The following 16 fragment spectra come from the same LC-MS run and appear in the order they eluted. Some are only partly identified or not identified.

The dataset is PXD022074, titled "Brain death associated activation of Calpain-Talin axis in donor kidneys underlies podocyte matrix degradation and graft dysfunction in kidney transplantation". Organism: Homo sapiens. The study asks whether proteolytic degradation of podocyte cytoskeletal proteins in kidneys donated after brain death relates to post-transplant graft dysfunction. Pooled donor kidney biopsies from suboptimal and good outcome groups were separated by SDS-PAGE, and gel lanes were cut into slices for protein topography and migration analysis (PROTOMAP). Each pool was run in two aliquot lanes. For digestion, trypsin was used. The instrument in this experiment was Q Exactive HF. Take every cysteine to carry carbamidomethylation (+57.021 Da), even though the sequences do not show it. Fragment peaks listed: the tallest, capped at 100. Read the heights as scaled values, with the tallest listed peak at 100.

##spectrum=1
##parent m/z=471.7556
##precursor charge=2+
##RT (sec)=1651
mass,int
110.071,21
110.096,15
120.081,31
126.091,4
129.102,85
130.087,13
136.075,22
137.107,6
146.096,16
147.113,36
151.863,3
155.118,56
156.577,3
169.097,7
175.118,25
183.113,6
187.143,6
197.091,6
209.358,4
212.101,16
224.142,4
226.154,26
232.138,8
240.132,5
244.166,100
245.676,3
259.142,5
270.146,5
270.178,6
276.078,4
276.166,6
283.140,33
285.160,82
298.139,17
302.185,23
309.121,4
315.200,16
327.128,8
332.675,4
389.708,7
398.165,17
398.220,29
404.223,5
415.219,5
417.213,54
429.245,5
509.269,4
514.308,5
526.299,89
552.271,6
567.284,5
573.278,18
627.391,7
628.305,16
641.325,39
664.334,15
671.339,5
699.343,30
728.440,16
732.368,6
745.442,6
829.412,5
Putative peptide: [+26.0157]-FKDPNAPK
Confidence in the match: probable, 90%
Fragment annotation: y2 = 244.166, y5 = 526.299, y1-H2O = 129.102, b2-NH3 = 285.160, b3 = 417.213, y6 = 641.325, y1 = 147.113, PNA internal = 283.140, imm. F = 120.081, b6 = 699.343, y2-H2O = 226.154, b2 = 302.185, DPNA internal = 398.165, b5 = 628.305, PN internal = 212.101, y3 = 315.200, a1 = 146.096, y1-NH3 = 130.087, DPN internal = 327.128, AP internal = 169.097, y4 = 429.245, y5-NH3 = 509.269

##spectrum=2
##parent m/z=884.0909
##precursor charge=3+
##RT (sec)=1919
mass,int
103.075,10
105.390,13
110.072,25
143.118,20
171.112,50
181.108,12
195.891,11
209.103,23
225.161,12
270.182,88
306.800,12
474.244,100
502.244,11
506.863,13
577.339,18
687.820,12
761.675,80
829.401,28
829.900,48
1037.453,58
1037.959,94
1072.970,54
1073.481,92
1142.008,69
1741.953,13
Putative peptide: AVVVHAGEDDLGRGGNQASVEN[+0.9840]GNAGR
Confidence in the match: possible, 55%
Fragment annotation: y5 = 474.244, y21++ iso1 = 1037.959, b3 = 270.182, y21++ = 1037.453, y22++ = 1072.970, b2 = 171.112, b17-NH3++ = 829.900, y17++ = 829.401, imm. H = 110.072, HA internal = 209.103, a2 = 143.118, b6 = 577.339, HA-CO internal = 181.108

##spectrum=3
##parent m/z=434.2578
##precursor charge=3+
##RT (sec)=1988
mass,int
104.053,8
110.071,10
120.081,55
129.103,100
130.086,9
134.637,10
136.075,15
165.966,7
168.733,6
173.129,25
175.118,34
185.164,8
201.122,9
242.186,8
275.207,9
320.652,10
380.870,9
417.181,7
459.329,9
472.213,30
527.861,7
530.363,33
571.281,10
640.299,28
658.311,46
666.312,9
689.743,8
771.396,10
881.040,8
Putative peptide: [+42.0106]-ERSGVSLAALKK
Confidence in the match: probable, 85%
Fragment annotation: y1-H2O = 129.103, b6 = 658.311, y5 = 530.363, b4 = 472.213, b6-H2O = 640.299, b5 = 571.281, b7 = 771.396, b6-H2O++ = 320.652, y1-NH3 = 130.086, y4 = 459.329, y2 = 275.207

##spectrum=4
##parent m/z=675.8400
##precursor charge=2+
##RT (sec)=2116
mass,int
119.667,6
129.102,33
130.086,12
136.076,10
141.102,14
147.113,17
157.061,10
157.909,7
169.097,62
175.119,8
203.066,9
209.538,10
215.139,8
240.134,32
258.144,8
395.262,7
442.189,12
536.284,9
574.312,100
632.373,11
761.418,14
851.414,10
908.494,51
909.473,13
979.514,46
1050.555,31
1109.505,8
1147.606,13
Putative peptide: SDPAAFESRLEK via the M+1 peak
Confidence in the match: confident, 99%
Fragment annotation: y10++ = 574.312, PA internal = 169.097, y7 = 908.494, y8 = 979.514, y1-H2O = 129.102, PAA internal = 240.134, y9 = 1050.555, y1 = 147.113, PA-CO internal = 141.102, y6 = 761.418, y10 = 1147.606, y1-NH3 = 130.086, b5 = 442.189, y5 = 632.373, b2 = 203.066, y2-H2O = 258.144

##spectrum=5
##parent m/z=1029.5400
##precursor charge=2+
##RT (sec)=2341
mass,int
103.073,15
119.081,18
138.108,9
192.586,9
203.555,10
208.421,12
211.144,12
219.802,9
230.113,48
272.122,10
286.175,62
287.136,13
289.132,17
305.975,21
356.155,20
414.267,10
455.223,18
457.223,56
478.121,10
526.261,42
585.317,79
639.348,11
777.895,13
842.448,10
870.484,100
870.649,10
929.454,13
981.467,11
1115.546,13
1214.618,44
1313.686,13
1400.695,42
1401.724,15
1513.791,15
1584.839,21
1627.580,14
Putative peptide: TQGSVALSVTQDPACKKPLG via the M+1 peak
Confidence in the match: confident, 99%
Fragment annotation: y8 = 870.484, PACKK internal = 585.317, y3 = 286.175, PACK internal = 457.223, b2 = 230.113, y11 = 1214.618, b6-H2O = 526.261, y13 = 1400.695, y15 = 1584.839, b4-H2O = 356.155, b5-H2O = 455.223, CK internal = 289.132, y14 = 1513.791, b3 = 287.136, y12 = 1313.686, PL internal = 211.144, b7-H2O = 639.348, y4 = 414.267, y16++ = 842.448

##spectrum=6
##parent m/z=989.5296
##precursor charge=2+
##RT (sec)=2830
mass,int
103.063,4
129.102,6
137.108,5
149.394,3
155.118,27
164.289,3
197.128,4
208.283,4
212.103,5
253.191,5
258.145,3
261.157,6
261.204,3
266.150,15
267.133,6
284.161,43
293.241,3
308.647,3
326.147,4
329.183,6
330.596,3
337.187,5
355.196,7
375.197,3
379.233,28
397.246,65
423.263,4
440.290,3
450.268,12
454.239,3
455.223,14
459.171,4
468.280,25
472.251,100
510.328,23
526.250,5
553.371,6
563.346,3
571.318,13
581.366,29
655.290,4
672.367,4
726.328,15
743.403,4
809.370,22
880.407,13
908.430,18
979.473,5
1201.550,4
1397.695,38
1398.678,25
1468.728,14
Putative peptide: [+26.0157]-EKLIAPVAEEEATVPNNK
Confidence in the match: probable, 85%
Fragment annotation: y4 = 472.251, b3 = 397.246, b2 = 284.161, y13 = 1397.695, b5 = 581.366, b3-H2O = 379.233, b4 = 510.328, b2-H2O = 266.150, y4-NH3 = 455.223, y14 = 1468.728, y5 = 571.318, b2-NH3 = 267.133, y2 = 261.157, y1-H2O = 129.102, a5 = 553.371, PVAEE internal = 526.250, PN internal = 212.103, PVAEEE internal = 655.290, y6 = 672.367, AEEE internal = 459.171, PNN internal = 326.147, y7 = 743.403, PV internal = 197.128, y4-H2O = 454.239, y3 = 375.197

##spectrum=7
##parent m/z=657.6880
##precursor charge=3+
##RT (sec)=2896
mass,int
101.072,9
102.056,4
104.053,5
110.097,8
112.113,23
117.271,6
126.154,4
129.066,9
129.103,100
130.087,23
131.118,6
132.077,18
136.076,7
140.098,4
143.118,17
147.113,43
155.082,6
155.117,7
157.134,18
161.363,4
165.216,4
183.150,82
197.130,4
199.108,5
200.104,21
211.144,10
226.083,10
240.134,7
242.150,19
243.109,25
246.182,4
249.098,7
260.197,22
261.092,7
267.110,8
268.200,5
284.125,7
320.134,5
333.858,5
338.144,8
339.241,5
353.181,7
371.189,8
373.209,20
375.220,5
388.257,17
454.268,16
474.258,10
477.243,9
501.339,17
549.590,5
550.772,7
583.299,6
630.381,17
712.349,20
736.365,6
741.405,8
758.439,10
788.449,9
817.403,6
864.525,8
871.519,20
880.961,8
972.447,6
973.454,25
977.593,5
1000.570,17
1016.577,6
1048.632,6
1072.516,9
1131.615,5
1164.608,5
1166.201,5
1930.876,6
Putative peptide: [+26.0157]-ALKDEEKMELQEIQLK
Confidence in the match: probable, 85%
Fragment annotation: y1-H2O = 129.103, a2 = 183.150, y1 = 147.113, y1-NH3 = 130.087, y2 = 260.197, y7 = 871.519, b6 = 712.349, y5 = 630.381, y4 = 501.339, y8 = 1000.570, y3 = 388.257, b4 = 454.268, b2 = 211.144, y6 = 758.439, b8-H2O++ = 477.243, imm. Q = 101.072, y14++ = 880.961, y6-NH3 = 741.405, b9++ = 550.772, b5 = 583.299, b3 = 339.241, y9 = 1131.615, imm. M = 104.053, imm. E = 102.056

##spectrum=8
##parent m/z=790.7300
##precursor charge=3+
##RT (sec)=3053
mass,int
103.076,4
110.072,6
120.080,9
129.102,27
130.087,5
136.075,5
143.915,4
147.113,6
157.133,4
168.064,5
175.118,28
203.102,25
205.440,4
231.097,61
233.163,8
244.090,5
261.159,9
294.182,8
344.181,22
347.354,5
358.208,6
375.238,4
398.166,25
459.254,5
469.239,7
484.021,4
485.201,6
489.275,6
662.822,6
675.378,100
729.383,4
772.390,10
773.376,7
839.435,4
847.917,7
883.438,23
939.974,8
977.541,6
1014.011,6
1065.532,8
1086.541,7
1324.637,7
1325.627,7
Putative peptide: TELFIAAEGIHTGQFVYCGKK via the M+1 peak
Confidence in the match: likely, 65%
Fragment annotation: b6 = 675.378, b2 = 231.097, y1-H2O = 129.102, a2 = 203.102, y16++ = 883.438, b3 = 344.181, imm. F = 120.080, LF internal = 261.159, LF-CO internal = 233.163, y17++ = 939.974, y15++ = 847.917, y9 = 1086.541, y11 = 1324.637, imm. H = 110.072, y1 = 147.113, y11++ = 662.822, y1-NH3 = 130.087, imm. Y = 136.075

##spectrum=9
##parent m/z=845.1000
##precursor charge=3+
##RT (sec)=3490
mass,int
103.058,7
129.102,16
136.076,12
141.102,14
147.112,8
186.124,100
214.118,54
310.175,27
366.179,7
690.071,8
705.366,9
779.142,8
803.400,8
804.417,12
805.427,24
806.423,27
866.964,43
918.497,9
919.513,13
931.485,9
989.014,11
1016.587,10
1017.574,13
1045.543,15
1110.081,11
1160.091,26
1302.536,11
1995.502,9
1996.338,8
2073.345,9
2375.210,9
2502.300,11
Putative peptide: NVTELN[+0.9840]EPLSNEERNLLSVAYK
Confidence in the match: probable, 85%
Fragment annotation: a2 = 186.124, b2 = 214.118, y15++ = 866.964, y2 = 310.175, y1-H2O = 129.102, y18++ = 1045.543, imm. Y = 136.076, y17++ = 989.014, y16++ = 931.485, y1 = 147.112

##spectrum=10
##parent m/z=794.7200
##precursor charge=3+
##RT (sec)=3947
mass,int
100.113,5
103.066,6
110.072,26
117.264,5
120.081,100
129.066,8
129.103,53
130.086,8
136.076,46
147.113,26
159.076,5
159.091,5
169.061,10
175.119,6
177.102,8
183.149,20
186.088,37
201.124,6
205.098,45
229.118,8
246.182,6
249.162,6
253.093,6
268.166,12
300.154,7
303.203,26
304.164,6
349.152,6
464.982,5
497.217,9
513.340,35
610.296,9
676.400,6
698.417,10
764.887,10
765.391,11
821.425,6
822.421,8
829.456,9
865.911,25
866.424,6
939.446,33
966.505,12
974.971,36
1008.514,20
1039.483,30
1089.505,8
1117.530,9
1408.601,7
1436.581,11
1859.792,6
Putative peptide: FGVEAFSDCLRYEMYPLGVK via the M+1 peak
Confidence in the match: confident, 99%
Fragment annotation: imm. F = 120.081, y1-H2O = 129.103, imm. Y = 136.076, b2 = 205.098, y16++ = 974.971, y5 = 513.340, y15++ = 939.446, y17++ = 1039.483, y1 = 147.113, y3 = 303.203, y14++ = 865.911, PLG internal = 268.166, y12++ iso1 = 765.391, y12++ = 764.887, y19++ = 1117.530, a2 = 177.102, VE internal = 229.118, y1-NH3 = 130.086, VEA internal = 300.154, VE-CO internal = 201.124, b3 = 304.164, y6 = 676.400, y2 = 246.182

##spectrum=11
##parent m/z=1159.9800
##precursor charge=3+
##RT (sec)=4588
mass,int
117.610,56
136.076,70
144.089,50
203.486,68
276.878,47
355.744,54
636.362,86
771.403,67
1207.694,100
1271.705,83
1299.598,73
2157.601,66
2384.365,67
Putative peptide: YLQTLTTIAAEKNSTIVFPLPIDM[+15.9949]LQGIIGAK via the M+2 peak
Confidence in the match: possible, 50%
Next best: YLQTLTTIAAEKN[+0.9840]STIVFPLPIDM[+15.9949]LQGIIGAK via the M+1 peak, unlikely, 5%
A deamidated peptide is hard to tell from a heavier isotope of the unmodified one.
Fragment annotation (first sequence): y12++ = 636.362, y12 = 1271.705, imm. Y = 136.076

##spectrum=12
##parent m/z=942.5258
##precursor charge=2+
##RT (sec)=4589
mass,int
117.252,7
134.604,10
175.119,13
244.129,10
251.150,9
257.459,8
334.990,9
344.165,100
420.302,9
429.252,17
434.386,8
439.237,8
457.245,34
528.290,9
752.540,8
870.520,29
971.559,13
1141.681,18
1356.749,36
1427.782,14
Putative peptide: [+42.0106]-LGMIAGGTGITPMLQLIR
Confidence in the match: possible, 40%
Fragment annotation: b3 = 344.165, y13 = 1356.749, b4 = 457.245, y7 = 870.520, y10 = 1141.681, a4 = 429.252, y14 = 1427.782, y1 = 175.119, y8 = 971.559, b5 = 528.290, b4-H2O = 439.237

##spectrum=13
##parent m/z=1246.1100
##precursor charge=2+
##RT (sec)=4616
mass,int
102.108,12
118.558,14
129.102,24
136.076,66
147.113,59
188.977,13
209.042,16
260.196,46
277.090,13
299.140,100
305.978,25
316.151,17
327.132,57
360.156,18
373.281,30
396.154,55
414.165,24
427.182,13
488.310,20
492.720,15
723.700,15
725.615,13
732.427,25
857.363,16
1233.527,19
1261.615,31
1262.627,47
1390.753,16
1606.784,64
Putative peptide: YYSLDELSEKGIEDDLMDLIK via the M+2 peak
Confidence in the match: probable, 90%
Fragment annotation: a2 = 299.140, imm. Y = 136.076, y1 = 147.113, b2 = 327.132, b3-H2O = 396.154, y11 iso1 = 1262.627, y2 = 260.196, y11 = 1261.615, y3 = 373.281, y6 = 732.427, b3 = 414.165, y1-H2O = 129.102, y4 = 488.310, DLM internal = 360.156, SLD internal = 316.151

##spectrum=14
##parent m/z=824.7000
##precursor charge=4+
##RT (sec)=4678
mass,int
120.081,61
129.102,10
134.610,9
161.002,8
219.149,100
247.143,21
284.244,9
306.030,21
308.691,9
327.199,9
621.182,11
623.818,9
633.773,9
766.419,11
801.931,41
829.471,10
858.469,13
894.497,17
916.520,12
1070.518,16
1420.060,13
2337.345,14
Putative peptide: not identified

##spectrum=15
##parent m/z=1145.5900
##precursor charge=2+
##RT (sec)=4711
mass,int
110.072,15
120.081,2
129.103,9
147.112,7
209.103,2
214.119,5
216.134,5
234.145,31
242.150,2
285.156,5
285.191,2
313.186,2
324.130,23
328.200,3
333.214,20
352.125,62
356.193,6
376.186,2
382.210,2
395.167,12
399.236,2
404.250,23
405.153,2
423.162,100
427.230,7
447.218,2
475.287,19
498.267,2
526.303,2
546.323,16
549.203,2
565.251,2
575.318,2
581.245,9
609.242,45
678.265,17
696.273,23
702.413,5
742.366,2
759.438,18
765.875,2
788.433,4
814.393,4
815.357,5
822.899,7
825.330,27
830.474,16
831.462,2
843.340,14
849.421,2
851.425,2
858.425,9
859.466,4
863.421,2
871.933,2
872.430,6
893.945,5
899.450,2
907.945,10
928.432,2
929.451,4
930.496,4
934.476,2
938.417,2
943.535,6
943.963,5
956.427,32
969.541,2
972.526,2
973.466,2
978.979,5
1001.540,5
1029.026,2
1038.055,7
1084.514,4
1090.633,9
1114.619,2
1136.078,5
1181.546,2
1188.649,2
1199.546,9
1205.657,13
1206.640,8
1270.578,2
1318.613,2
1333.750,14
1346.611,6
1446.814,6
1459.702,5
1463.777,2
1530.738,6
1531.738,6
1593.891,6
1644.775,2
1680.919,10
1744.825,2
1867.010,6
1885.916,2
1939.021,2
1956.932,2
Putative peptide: [+43.0058]-GDHAWSFLKDFLAGGVAAAVSK
Confidence in the match: probable, 85%
Fragment annotation: y2 = 234.145, y4 = 404.250, DHA internal = 324.130, y3 = 333.214, y5 = 475.287, y9 = 759.438, y10 = 830.474, y6 = 546.323, imm. H = 110.072, y14 = 1333.750, y13 = 1205.657, y17 = 1680.919, y1-H2O = 129.103, y12 = 1090.633, y1 = 147.112, y20++ = 1038.055, y18 = 1867.010, y15 = 1446.814, y16 = 1593.891, b13 = 1531.738, GGV internal = 214.119, b18++ = 943.963, y2-H2O = 216.134, AGGV internal = 285.156, y8 = 702.413, b15-H2O++ = 814.393, DFL internal = 376.186, LAG internal = 242.150, VAAA internal = 313.186, b17-H2O++ = 899.450, y19++ = 969.541, b16 = 1744.825, b20++ = 1029.026, imm. F = 120.081

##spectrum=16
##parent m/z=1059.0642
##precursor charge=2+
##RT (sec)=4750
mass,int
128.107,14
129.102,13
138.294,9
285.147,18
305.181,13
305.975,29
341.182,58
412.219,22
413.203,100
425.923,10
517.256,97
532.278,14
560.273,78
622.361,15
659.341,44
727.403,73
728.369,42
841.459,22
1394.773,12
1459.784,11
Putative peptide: [+42.0106]-LEQFVSILM[+15.9949]ASIPLPDKAS
Confidence in the match: possible, 40%
Fragment annotation: b3 = 413.203, y5 = 517.256, b4 = 560.273, y7 = 727.403, PDK internal = 341.182, b5 = 659.341, b6-H2O = 728.369, PDKA internal = 412.219, b7-H2O = 841.459, b2 = 285.147, PLPDKA internal = 622.361, a1 = 128.107, a4 = 532.278, y3 = 305.181